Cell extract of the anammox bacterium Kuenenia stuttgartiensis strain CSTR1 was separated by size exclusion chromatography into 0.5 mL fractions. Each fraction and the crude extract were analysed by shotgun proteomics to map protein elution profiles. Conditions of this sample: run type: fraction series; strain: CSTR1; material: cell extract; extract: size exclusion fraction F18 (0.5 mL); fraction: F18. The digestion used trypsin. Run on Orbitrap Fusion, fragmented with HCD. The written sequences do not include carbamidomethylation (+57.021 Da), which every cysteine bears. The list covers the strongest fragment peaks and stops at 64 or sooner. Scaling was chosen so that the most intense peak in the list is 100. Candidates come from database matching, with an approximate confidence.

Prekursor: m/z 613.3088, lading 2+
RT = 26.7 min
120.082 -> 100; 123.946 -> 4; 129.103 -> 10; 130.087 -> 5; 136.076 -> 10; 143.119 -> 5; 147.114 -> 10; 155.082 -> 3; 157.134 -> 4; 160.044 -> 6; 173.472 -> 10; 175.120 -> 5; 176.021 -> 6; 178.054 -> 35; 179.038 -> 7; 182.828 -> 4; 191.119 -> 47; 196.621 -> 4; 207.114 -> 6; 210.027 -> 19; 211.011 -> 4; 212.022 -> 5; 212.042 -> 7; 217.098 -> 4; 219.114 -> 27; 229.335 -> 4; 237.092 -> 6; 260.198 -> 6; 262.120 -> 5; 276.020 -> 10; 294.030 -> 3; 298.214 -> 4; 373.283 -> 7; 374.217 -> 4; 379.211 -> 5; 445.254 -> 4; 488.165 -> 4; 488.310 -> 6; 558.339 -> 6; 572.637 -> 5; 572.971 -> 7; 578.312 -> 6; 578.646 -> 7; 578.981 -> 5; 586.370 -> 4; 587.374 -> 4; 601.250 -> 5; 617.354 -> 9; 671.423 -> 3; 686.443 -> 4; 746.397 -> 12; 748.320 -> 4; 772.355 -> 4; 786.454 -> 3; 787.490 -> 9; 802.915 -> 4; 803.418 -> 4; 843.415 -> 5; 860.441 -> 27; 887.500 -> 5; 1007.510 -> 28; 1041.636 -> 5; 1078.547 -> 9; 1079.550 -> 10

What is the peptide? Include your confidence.
FAFNEEDLIK
Est. probability: 0.99

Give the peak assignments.
120.082 (imm F), 129.103 (y1-H2O), 130.087 (y1-NH3), 147.114 (y1), 191.119 (a2), 219.114 (b2), 260.198 (y2), 262.120 (internal FN), 373.283 (y3), 488.165 (internal NEED), 488.310 (y4), 617.354 (y5), 746.397 (y6), 843.415 (y7-NH3), 860.441 (y7), 1007.510 (y8), 1078.547 (y9), 1079.550 (y9 M+1)

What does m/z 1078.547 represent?
The ion observed at m/z 1078.547 is y9. It represents the last 9 residues (AFNEEDLIK), charge 1+.